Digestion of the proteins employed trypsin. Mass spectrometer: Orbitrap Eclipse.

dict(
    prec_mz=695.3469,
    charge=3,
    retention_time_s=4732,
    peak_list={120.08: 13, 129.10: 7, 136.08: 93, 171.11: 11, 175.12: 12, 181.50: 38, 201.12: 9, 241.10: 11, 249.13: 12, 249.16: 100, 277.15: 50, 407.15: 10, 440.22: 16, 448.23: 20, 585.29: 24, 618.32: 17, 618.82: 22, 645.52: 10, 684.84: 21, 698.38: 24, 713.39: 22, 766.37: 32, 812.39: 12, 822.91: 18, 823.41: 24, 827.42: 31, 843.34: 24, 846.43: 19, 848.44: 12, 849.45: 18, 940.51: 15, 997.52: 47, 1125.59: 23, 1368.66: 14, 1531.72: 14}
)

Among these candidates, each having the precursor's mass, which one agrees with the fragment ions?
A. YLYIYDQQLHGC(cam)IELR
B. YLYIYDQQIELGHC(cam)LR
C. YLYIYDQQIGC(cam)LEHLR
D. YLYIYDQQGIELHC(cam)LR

Answer: D

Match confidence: confident, 99%
Peaks accounted for: 136.08 immonium Y | 171.11 int. GI | 175.12 y1 | 249.16 a2 | 277.15 b2 | 440.22 b3 | 448.23 y3 | 585.29 y4 | 618.32 y10-H2O^2 | 618.82 y10-NH3^2 | 684.84 y11^2 | 698.38 y5 | 766.37 y12^2 | 822.91 y13^2 | 823.41 y13^2 isotope | 827.42 y6 | 940.51 y7 | 997.52 y8 | 1125.59 y9 | 1368.66 y11 | 1531.72 y12